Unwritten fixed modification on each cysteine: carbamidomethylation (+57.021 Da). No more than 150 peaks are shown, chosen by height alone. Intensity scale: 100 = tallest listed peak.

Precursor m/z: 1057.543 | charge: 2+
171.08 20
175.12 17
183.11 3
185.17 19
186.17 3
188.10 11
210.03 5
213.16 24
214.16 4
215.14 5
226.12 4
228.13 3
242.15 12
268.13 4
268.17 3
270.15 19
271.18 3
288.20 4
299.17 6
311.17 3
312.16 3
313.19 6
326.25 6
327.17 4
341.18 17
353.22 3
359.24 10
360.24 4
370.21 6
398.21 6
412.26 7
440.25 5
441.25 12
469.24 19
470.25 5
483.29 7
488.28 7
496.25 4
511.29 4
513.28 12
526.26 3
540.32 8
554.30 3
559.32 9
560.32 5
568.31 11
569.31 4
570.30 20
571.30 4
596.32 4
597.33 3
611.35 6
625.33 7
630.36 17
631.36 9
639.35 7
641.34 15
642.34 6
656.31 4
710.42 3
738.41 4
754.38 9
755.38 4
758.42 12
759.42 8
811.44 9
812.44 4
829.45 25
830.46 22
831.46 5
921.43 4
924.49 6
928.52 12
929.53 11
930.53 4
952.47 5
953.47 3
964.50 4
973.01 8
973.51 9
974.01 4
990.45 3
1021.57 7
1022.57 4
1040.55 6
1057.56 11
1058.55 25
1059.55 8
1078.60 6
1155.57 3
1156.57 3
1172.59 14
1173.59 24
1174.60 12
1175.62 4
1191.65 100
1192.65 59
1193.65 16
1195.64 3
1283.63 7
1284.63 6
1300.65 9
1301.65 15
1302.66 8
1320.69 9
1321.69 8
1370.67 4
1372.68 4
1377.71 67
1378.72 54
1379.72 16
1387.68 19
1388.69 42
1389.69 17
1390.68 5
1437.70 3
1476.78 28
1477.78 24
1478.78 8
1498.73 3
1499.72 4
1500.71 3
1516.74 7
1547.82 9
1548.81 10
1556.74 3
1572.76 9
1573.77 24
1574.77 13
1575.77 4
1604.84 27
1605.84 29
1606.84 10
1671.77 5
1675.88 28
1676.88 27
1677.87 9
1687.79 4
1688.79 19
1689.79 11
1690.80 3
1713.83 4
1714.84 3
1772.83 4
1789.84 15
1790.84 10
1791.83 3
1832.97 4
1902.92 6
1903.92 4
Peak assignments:
175.12 → y1
288.20 → y2
359.24 → y3
488.28 → y4
559.32 → y5
630.36 → y6
758.42 → y7
829.45 → y8
928.52 → y9
1172.59 → y11
1300.65 → y12
1387.68 → y13
1572.76 → y15
1687.79 → y16
213.16 → b2
326.25 → b3
271.18 → y2-NH3
811.44 → y8-H2O
1040.55 → y10-NH3
1155.57 → y11-NH3
1283.63 → y12-NH3
1370.67 → y13-NH3
924.49 → b9-H2O
185.17 → a2
299.17 → VAQ internal
370.21 → VAQA internal
186.17 → a2 13C
214.16 → b2 13C
360.24 → y3 13C
560.32 → y5 13C
631.36 → y6 13C
759.42 → y7 13C
812.44 → y8-H2O 13C
830.46 → y8 13C
831.46 → y8 13C2
929.53 → y9 13C
930.53 → y9 13C2
1156.57 → y11-NH3 13C
1284.63 → y12-NH3 13C
1301.65 → y12 13C
1302.66 → y12 13C2
Shortlist:
1. LVLTDGQSQDEVAQAAEALR	confident
Modifications: none; Calculated mass: 2113.0651 Da; Matched intensity: 24%; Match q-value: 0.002; Protein's organism: Homo sapiens; Termini: one end was not made by the enzyme; Residues whose order the peaks leave open: L1-V2, G6-Q7, D10-E11

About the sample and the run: Taxonomy: Homo sapiens. The sample: material: decellularized lung tissue. The proteins underwent trypsin digestion. Measured on Orbitrap Fusion Lumos (HCD).